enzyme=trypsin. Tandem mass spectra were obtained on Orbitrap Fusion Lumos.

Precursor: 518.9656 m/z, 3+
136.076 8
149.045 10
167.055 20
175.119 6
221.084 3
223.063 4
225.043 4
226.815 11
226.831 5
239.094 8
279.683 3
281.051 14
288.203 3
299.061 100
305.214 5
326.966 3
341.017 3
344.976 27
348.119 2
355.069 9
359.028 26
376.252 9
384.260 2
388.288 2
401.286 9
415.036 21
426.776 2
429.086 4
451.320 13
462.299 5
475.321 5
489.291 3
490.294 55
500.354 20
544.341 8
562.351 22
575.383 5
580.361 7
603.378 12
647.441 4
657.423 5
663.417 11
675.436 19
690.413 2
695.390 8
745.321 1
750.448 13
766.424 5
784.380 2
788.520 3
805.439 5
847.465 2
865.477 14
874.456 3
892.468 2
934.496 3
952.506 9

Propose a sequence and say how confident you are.
- (+304.21)-ANISDSYVLLR | 99%

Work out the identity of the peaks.
  136.076 Y immonium
  175.119 y1
  288.203 y2
  305.214 tag ion
  376.252 b1
  384.260 y3-NH3
  401.286 y3
  462.299 a2
  490.294 b2
  500.354 y4
  575.383 a3
  603.378 b3
  663.417 y5
  690.413 b4
  750.448 y6
  805.439 b5
  847.465 y7-H2O
  865.477 y7
  874.456 b6-H2O
  892.468 b6
  934.496 y8-H2O
  952.506 y8
Probable second peptide in the scan: (+304.21)-GISILADEK(+304.21) [z=3] - y1 451.320, b2 475.321, b3 562.351, y2 580.361, b4 675.436, y3 695.390, y4 766.424, b5 788.520